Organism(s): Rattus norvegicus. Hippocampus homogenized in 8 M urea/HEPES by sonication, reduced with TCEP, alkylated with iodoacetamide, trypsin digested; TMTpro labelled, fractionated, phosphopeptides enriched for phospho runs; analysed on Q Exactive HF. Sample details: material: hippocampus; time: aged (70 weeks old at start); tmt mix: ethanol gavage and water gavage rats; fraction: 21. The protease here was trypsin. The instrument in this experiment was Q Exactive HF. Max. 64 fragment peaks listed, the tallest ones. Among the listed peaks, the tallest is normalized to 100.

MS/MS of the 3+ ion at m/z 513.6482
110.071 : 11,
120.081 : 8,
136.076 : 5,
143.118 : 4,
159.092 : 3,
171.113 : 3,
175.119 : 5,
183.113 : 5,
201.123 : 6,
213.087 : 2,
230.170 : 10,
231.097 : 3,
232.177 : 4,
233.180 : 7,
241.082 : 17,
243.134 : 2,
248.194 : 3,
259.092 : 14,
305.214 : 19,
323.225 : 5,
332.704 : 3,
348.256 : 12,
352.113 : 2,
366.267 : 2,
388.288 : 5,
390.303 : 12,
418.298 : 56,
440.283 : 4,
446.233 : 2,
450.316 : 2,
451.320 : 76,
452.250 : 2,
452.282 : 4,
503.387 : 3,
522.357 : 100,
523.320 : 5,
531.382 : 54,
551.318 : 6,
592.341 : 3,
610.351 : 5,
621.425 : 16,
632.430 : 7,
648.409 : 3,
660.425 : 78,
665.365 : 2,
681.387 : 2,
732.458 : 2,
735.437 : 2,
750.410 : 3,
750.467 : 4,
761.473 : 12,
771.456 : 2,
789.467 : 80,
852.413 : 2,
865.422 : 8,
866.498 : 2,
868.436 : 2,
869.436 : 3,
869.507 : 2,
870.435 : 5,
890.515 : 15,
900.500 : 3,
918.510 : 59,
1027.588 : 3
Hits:
  (tmtpro)-LLEEEVAK(tmtpro) | 99%
Mods: a TMTpro tag on the N-terminus and a TMTpro tag on K8 | Monoisotopic mass: 1537.9213 Da | Error: +1.0 ppm | Matched intensity: 79% | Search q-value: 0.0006 | Protein: Golgin B1 (Golgb1, G3V6A8) | Position in protein: 1863-1870 | Measured neutral mass: 1537.923 Da
Annotated peaks:
internal-VA-CO: 143.118
internal-VA: 171.113
internal-EE-CO: 231.097
internal-EE-H2O: 241.082
internal-LE: 243.134
internal-EE: 259.092
whole tag: 305.214
a1: 390.303
b1: 418.298
y1: 451.320
a2: 503.387
y2: 522.357
b2: 531.382
y3: 621.425
a3: 632.430
b3: 660.425
y4-H2O: 732.458
y4: 750.467
a4: 761.473
b4-H2O: 771.456
b4: 789.467
a5: 890.515
b5-H2O: 900.500
b5: 918.510